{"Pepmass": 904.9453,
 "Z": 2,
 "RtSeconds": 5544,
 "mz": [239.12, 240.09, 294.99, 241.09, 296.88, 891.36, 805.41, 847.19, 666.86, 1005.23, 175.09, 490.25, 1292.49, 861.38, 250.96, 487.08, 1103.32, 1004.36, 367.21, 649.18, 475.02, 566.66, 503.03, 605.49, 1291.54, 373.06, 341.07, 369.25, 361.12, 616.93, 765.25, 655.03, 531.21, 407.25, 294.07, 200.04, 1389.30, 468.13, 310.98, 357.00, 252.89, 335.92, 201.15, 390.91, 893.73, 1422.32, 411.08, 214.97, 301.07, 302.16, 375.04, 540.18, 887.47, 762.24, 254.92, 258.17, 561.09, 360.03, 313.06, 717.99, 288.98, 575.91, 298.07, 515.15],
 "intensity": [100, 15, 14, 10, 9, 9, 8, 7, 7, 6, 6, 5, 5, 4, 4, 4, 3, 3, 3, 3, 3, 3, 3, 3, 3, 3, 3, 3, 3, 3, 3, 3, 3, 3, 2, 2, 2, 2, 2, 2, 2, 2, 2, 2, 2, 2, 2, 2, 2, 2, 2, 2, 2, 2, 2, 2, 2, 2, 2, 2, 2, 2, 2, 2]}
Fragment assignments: y1 +R at 175.09, y9 at 891.36, y10 +L at 1004.36, y13 +STV at 1291.54, b3 +GLS at 258.17, b8 at 805.41, y2-NH3 at 214.97, y3-H2O at 301.07, b4-H2O at 369.25, a5 at 490.25
Possible peptides:
1. GLSEMSTVLGLSADESGR (90%)
Monoisotopic mass: 1807.8622 Da
Error: +7.7 ppm
Explained intensity: 13%
Neutral mass: 1807.876 Da
Residues the ladder does not order: G1-S3, E4-M5, S6-V8, G10-G17

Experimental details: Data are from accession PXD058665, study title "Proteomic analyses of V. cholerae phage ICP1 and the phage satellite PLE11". The study covers Vibrio cholerae O1 biovar El Tor str. N16961 and Vibrio phage ICP1_2006_E. Experimental condition: strain: ICP1_2006_Dha_E deltaCRISPR deltacas2-3; material: purified ICP1 virions; genotype: PLE-negative host; treatment: infection with ICP1_2006_Dha_E deltaCRISPR deltacas2-3 at MOI 2.5. Proteins were cut into peptides with trypsin. Fragmentation was carried out by HCD, with Orbitrap Fusion Lumos as the instrument. Fragments were measured at unit resolution, so match them within 0.5 m/z.